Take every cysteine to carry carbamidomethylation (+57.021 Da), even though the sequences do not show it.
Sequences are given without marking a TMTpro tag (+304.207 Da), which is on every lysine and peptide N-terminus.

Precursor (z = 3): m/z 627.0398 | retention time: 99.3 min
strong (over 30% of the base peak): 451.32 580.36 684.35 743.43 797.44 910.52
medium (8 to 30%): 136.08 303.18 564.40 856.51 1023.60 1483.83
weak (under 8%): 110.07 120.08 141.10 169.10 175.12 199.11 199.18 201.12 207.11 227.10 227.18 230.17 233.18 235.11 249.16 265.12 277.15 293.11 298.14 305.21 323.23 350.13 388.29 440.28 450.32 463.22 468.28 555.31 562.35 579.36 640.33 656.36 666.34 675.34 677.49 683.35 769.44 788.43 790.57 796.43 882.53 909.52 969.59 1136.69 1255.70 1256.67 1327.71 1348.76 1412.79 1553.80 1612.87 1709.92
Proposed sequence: YSELIILYEK (confidence 0.99)
Modified residues: only the fixed ones
Precursor mass error: -1.3 ppm
Explained intensity: 74%
Peak annotations: 797.44 b4, 910.52 b5, 684.35 b3, 743.43 y3, 451.32 y1, 580.36 y2, 136.08 imm Y, 1023.60 b6, 856.51 y4, 769.44 a4, 199.18 int(LI-CO), 305.21 tag ion, 562.35 y2-H2O, 249.16 int(LY-CO), 882.53 a5, 468.28 b1, 227.18 int(LI), 440.28 a1, 969.59 y5, 555.31 b2, 265.12 int(YE-CO), 666.34 b3-H2O, 656.36 a3, 293.11 int(YE), 1136.69 b7, 277.15 int(LY)

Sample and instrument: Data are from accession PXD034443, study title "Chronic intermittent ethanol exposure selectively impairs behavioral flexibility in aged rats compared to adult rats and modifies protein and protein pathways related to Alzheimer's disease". Sample organism: Rattus norvegicus. Sample details: material: hippocampus; time: young adult (8 weeks old at start); tmt mix: ethanol gavage and water gavage rats; fraction: 8. Cleavage enzyme: trypsin. MS used: Q Exactive HF.